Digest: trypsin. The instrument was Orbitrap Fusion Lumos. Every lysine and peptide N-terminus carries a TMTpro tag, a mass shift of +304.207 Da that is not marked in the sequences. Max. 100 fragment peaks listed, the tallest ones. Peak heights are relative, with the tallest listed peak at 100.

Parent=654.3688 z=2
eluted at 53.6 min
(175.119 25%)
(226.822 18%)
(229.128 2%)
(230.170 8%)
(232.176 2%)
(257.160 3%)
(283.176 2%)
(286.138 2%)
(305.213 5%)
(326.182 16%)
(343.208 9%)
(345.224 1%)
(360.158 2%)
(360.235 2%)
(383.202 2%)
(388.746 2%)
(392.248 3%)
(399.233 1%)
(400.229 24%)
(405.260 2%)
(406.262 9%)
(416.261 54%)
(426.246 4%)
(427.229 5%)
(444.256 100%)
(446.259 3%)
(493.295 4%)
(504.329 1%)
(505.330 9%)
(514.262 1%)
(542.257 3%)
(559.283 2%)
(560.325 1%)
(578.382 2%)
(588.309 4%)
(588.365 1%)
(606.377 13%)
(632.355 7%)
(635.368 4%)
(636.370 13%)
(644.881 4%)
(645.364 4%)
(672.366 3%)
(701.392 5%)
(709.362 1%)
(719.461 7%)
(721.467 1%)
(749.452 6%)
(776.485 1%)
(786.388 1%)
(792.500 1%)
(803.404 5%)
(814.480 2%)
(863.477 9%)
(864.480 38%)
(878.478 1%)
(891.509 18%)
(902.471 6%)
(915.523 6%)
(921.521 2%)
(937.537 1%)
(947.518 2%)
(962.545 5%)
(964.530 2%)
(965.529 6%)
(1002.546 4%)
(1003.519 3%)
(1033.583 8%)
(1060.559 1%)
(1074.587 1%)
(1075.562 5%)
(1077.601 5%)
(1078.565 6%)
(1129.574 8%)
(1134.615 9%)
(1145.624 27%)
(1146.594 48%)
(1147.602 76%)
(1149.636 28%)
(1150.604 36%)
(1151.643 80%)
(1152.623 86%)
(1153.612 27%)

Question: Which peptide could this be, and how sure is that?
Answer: TVMLDTPAR (near certain, 99%)

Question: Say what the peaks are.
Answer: y(4) = 444.256 | b(5) = 864.480 | y(1) = 175.119 | y(3)-NH3 = 326.182 | b(3) = 636.370 | y(3) = 343.208 | b(2) = 505.330 | b(1) = 406.262 | b(6) = 965.529 | y(8) = 902.471 | b(4) = 749.452 | y(4)-NH3 = 427.229 | y(7) = 803.404 | whole tag = 305.213 | p-H2O 2+ = 645.364 | y(4)-H2O = 426.246 | y(5)-NH3 = 542.257 | y(6) = 672.366 | y(5) = 559.283 | MLD internal = 360.158 | y(2)-NH3 = 229.128 | b(6)-H2O = 947.518 | a(6) = 937.537
Looks chimeric with: STIIGDAAVR [z=2] - y(3) = 345.224 | y(4) = 416.261 | b(2) = 493.295 | y(6) = 588.309 | b(3) = 606.377 | y(7) = 701.392 | b(4) = 719.461 | b(5) = 776.485 | y(8) = 814.480 | b(6) = 891.509 | y(9) = 915.523 | b(7) = 962.545 | b(8) = 1033.583